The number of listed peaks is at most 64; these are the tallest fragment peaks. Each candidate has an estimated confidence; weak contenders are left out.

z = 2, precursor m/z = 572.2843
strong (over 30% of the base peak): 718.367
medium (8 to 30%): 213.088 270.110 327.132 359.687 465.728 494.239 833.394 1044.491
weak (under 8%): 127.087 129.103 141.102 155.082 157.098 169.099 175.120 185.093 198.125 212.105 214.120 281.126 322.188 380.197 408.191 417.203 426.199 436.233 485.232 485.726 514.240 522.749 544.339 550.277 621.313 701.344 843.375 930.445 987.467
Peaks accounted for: y1+ +R (175.120); y2+ +F (322.188); y3+ +N (436.233); y4+ +N (550.277); y5+ +A (621.313); y6+ +P (718.367); y6++ (359.687); y7+ +D (833.394); y7++ (417.203); y8+ +P (930.445); y8++ (465.728); y9+ +G (987.467); y9++ (494.239); y10+ +G (1044.491); y10++ (522.749); b2+ +VG (157.098); b3+ +G (214.120); b5+ +PD (426.199); y6-NH3+ (701.344); y9-H2O++ (485.232); y9-NH3++ (485.726); y10-NH3++ (514.240); b5-H2O+ (408.191); a2+ (129.103); GP-CO internal (127.087); PA-CO internal (141.102); GP internal (155.082); PA internal (169.099); PD-CO internal (185.093); GGP internal (212.105); PD internal (213.088); GPD internal (270.110); GGPD internal (327.132)
Possible identities: {"VGGPDPANNFR": 0.99}
PTMs: none; Elemental formula: C49H74N16O16; Share of listed intensity explained: 97%; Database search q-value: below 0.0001; Taxon: Acididesulfobacillus acetoxydans; Residues whose order the peaks leave open: none

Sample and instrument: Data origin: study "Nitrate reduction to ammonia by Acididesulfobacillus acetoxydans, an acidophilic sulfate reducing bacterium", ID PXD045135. organism=Acididesulfobacillus acetoxydans. Enzyme used for proteolysis: trypsin. Acquisition details: instrument Orbitrap Exploris 480, fragmentation HCD.